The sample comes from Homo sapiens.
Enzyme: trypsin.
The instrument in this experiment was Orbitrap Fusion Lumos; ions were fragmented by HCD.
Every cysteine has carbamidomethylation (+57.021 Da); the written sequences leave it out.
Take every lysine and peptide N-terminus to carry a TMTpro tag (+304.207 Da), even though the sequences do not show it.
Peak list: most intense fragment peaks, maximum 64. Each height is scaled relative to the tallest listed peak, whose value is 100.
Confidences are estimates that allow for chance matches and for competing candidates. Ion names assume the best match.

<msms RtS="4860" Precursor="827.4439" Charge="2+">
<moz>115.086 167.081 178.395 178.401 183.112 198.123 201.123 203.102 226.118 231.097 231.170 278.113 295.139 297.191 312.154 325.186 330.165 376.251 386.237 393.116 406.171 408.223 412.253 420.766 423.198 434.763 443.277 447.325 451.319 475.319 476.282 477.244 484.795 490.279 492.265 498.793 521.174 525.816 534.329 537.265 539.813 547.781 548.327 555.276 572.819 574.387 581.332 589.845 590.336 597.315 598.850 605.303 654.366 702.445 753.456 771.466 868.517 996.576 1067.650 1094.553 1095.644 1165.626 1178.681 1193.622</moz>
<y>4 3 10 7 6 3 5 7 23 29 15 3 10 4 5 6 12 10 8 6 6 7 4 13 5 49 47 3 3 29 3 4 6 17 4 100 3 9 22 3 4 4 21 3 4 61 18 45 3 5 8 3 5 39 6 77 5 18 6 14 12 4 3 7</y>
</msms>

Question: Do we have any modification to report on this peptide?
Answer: Yes, modified as follows: phosphorylation on S5.

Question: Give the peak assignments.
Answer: 231.170 = y2; 312.154 = int VTE-18; 325.186 = int PQV; 330.165 = int VTE; 376.251 = b1; 393.116 = int QS[Phospho]P; 447.325 = a2; 475.319 = b2; 521.174 = int QS[Phospho]PQ; 555.276 = int PQVTE; 574.387 = b3; 702.445 = b4; 771.466 = b5-98; 868.517 = b6-98; 996.576 = b7-98; 1094.553 = b7; 1095.644 = b8-98; 1165.626 = a8; 1193.622 = b8

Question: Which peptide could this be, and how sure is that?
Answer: AVVQS[Phospho]PQVTEVL, 0.99

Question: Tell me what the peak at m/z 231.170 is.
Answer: The signal at m/z 231.170 is annotated y2: the last 2 residues (VL), charge 1+.